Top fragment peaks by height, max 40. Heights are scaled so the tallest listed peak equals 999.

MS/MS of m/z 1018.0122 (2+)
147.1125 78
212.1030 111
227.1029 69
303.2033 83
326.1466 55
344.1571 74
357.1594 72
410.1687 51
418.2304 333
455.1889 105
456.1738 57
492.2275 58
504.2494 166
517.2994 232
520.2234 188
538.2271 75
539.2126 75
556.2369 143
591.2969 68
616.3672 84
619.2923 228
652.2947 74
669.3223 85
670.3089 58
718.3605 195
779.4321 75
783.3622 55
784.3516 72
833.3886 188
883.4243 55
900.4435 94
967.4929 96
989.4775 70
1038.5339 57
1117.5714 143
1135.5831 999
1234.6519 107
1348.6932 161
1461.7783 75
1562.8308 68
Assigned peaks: 147.1125 y1+, 303.2033 y3+, 326.1466 b4-H2O+, 344.1571 b4+, 357.1594 internal-PAGM, 418.2304 y4+, 455.1889 b5-H2O+, 456.1738 b5-NH3+, 517.2994 y5+, 520.2234 internal-PAGMY, 556.2369 b6-H2O+, 616.3672 y6+, 619.2923 internal-PAGMYV, 669.3223 b7-H2O+, 670.3089 b7-NH3+, 779.4321 y7+, 783.3622 b8-H2O+, 784.3516 b8-NH3+, 883.4243 b9-NH3+, 900.4435 b9+, 967.4929 y9+, 1038.5339 y10+, 1135.5831 y11+, 1234.6519 y12+, 1348.6932 y13+, 1461.7783 y14+, 1562.8308 y15+
Possible sequences:
#1 AGNTETINVPAGMYVVN[Deamidated]GVK | confident
Elemental formula: C88H143N23O30S | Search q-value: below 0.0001 | Order not fixed by the main ion series: A1-T4, G12-M13, G18-V19

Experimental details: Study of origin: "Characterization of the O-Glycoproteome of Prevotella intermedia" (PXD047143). Derived from Prevotella intermedia ATCC 25611 = DSM 20706. The sample: strain: ATCC 25611. Protease for the digest: trypsin. The measurements were made on Orbitrap Fusion Lumos.